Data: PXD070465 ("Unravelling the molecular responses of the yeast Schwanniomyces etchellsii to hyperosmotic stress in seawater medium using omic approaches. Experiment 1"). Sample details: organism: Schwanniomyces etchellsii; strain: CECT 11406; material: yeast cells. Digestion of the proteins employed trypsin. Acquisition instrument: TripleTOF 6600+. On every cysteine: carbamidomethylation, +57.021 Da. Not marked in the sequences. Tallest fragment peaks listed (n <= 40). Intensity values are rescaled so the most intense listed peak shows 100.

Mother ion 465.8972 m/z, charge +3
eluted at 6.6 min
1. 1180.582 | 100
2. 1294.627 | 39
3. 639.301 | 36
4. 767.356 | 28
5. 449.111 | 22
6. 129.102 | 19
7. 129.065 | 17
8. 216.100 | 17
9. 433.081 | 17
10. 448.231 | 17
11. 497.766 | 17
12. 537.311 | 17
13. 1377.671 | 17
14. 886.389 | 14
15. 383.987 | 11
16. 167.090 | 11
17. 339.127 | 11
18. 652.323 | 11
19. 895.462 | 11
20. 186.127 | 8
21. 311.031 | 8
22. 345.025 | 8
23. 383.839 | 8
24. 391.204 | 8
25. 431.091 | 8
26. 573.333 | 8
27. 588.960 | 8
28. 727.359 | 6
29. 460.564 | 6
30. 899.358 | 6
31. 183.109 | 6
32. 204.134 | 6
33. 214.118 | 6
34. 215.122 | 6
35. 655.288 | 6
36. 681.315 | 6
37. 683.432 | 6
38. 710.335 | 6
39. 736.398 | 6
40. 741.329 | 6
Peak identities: 129.065 [internal GA] | 129.102 [y1-H2O] | 216.100 [b2] | 448.231 [y8^2+] | 497.766 [y9^2+] | 537.311 [y5] | 639.301 [y12-NH3^2+] | 652.323 [y6] | 767.356 [y7] | 895.462 [y8] | 899.358 [b9-NH3] | 1180.582 [y11] | 1294.627 [y12]
Putative peptide: TNGEVKDDGAYVK
Conf.: 99%
Modified residues: none
Molecular formula: C59H94N16O23
Intensity explained: 58%
Bonds covered: 7 of 12
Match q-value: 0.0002
Observed mass: 1394.670 Da